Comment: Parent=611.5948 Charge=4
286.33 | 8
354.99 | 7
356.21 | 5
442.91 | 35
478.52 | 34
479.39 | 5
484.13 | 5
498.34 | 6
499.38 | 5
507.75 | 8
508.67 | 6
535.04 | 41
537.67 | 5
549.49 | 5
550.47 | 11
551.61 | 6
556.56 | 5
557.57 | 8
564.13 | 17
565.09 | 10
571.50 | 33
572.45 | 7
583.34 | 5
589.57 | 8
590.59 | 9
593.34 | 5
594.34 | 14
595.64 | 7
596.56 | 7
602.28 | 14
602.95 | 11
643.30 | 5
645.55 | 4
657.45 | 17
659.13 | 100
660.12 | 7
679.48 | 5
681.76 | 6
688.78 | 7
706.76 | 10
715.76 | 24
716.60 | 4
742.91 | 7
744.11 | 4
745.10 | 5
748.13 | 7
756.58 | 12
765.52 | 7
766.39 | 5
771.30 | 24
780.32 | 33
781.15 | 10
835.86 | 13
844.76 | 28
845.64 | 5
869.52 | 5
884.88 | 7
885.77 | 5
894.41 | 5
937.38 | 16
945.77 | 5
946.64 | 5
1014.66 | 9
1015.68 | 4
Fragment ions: 571.50 (y5), 286.33 (y5++), 442.91 (y8++ +GQK), 478.52 (y9++ +A), 535.04 (y10++ +I), 659.13 (y12++ +TF), 715.76 (y13++ +L), 780.32 (y14++ +E), 844.76 (y15++ +E), 657.45 (b7), 756.58 (b8 +V), 1014.66 (b10 +EE), 745.10 (b14++), 937.38 (b18++), 706.76 (y13-H2O++), 572.45 (y5 isotope), 1015.68 (b10 isotope)
Possible identities:
- AKAIDSAVEELTFIAGQKPVVTR - 0.90
Modified residues: none | Chemical formula: C109H183N29O34 | Monoisotopic mass: 2442.3482 Da | Mass error: +0.8 ppm | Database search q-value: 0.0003 | Protein match: Large ribosomal subunit protein uL5 (rplE, P12877) | Position in protein: 47-69 | Cleavage: one end was not made by the enzyme | Order taken from the database: A1-A7, T12-F13, G16-K18, P19-R23

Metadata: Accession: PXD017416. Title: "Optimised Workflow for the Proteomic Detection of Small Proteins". The specimen is from Bacillus subtilis subsp. subtilis str. 168. Experimental condition: strain: 168 trp+; material: cells (intracellular proteins); extract: Arg-C digest; method: LTQ Orbitrap Elite, CID. Fragmentation technique: CID. Fragment m/z values are accurate only to about 0.5.